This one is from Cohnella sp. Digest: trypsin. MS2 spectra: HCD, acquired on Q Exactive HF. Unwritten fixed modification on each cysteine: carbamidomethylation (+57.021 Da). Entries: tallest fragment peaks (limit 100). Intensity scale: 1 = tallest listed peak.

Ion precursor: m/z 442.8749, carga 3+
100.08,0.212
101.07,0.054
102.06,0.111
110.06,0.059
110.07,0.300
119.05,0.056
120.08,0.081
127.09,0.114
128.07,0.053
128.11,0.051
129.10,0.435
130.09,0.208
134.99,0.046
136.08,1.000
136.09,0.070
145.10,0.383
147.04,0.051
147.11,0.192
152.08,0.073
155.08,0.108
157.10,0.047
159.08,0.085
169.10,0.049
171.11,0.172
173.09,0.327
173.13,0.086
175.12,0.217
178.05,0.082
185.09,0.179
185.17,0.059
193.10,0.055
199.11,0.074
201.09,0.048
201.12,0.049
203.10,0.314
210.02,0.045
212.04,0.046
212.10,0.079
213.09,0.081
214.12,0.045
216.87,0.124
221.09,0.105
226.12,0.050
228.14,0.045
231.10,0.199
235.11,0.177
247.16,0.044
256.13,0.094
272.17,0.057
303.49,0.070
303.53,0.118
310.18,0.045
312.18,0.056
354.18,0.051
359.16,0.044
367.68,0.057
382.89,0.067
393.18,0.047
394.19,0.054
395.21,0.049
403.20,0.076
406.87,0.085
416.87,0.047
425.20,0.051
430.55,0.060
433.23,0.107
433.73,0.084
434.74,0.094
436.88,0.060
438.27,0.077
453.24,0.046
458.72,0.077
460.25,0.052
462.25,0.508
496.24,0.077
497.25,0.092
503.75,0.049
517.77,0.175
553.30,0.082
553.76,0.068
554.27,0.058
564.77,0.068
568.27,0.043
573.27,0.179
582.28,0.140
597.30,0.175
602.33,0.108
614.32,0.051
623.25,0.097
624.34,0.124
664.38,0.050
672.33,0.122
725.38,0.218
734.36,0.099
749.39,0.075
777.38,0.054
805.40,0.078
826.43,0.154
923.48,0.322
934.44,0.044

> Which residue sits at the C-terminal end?
Arginine, symbol R.

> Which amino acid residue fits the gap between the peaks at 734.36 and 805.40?
The distance between the peaks is 71.04, which fits the residue mass of alanine (A), 71.04.

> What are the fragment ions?
y1+ +R 175.12
y3+ +YG 395.21
y4+ +T 496.24
y5+ +T 597.30
y6+ +H 734.36
y6++ 367.68
y7+ +A 805.40
y7++ 403.20
y8+ +E 934.44
y10++ +TA 553.76
y11++ +G 582.28
b2+ +YG 221.09
b4+ +TA 393.18
y6-NH3++ 359.16
y7-H2O++ 394.19
y8-H2O++ 458.72
y11-H2O++ 573.27
a2+ 193.10
immonium E 102.06
immonium H 110.07
immonium Y 136.08

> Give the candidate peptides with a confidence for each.
YGTAEAHTTYGR
How sure: 99%
Alternatives: n/a

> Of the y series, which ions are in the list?
y1, y3, y4, y5, y6, y7, y8, y10 and y11.